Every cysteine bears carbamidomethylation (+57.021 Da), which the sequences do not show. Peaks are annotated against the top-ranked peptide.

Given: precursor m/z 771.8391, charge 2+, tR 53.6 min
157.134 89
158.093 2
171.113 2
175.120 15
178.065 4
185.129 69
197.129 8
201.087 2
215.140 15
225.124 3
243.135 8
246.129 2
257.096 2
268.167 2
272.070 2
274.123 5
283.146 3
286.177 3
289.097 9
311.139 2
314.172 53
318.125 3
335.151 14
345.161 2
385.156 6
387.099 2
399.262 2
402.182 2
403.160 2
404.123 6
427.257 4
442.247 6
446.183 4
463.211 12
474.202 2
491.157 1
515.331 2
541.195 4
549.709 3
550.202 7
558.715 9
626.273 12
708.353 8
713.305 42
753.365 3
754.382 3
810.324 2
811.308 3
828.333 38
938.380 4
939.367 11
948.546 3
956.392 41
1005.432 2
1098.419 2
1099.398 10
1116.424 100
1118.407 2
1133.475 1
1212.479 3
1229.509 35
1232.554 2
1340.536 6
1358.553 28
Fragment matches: 175.12 (y1 +R) | 335.15 (y2 +C) | 463.21 (y3 +Q) | 626.27 (y4 +Y) | 713.31 (y5 +S) | 828.33 (y6 +D) | 956.39 (y7 +Q) | 1116.42 (y8 +C) | 558.72 (y8 2+) | 1229.51 (y9 +I) | 1358.55 (y10 +E) | 185.13 (b2 +AI) | 314.17 (b3 +E) | 427.26 (b4 +I) | 158.09 (y1-NH3) | 318.13 (y2-NH3) | 446.18 (y3-NH3) | 810.32 (y6-H2O) | 811.31 (y6-NH3) | 938.38 (y7-H2O) | 939.37 (y7-NH3) | 1098.42 (y8-H2O) | 1099.40 (y8-NH3) | 549.71 (y8-H2O 2+) | 550.20 (y8-NH3 2+) | 1212.48 (y9-NH3) | 1340.54 (y10-H2O) | 157.13 (a2) | 286.18 (a3) | 399.26 (a4) | 215.14 (internal IE-CO) | 225.12 (internal IE-H2O) | 243.14 (internal IE) | 246.13 (internal IC-CO) | 274.12 (internal IC) | 289.10 (internal CQ) | 402.18 (internal ICQ) | 404.12 (internal CQD) | 491.16 (internal CQDS)
Proposed peptide: AIEICQDSYQCR (high, 99%)
PTMs: only the fixed ones | Chemical formula: C62H99N19O23S2 | Calculated monoisotopic mass: 1541.6603 Da | Cleavages seen: 10 of 11 | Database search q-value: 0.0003 | Observed mass: 1541.664 Da | Order not shown by the fragments: A1-I2

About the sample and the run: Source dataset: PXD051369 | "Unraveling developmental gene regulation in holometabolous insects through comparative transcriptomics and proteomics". The material is from Bombyx mori. Proteolytic enzyme: trypsin. The fragmentation method was HCD, and the measurements were made on Orbitrap Exploris 480.